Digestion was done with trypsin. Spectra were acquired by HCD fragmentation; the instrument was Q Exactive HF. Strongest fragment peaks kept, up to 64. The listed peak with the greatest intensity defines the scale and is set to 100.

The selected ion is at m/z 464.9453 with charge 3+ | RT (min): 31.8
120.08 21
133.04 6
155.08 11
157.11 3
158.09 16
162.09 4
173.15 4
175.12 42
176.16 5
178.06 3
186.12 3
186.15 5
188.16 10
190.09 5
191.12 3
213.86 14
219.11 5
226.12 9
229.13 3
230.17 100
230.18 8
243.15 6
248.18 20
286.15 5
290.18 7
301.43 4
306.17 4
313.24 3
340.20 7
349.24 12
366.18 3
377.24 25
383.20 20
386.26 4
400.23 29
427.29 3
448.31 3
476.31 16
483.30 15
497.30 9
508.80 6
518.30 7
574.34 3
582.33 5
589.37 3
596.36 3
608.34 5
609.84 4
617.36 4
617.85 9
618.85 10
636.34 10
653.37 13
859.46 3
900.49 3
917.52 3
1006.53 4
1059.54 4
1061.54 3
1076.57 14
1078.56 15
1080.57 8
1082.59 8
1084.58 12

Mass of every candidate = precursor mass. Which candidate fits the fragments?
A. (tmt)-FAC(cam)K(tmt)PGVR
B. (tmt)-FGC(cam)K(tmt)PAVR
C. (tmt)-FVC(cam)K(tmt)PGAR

C.

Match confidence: 0.99
Peaks accounted for: 175.12 [y1]; 400.23 [y4]; 917.52 [y6]; 508.80 [y7++]; 377.24 [b1]; 476.31 [b2]; 636.34 [b3]; 497.30 [b4++]; 574.34 [b6++]; 157.11 [y1-H2O]; 158.09 [y1-NH3]; 229.13 [y2-NH3]; 286.15 [y3-NH3]; 383.20 [y4-NH3]; 900.49 [y6-NH3]; 349.24 [a1]; 448.31 [a2]; 608.34 [a3]; 226.12 [internal PGA]; 617.36 [internal VC(cam)K(tmt)]; 120.08 [immonium F]; 133.04 [immonium C(cam)]; 230.17 [intact tag]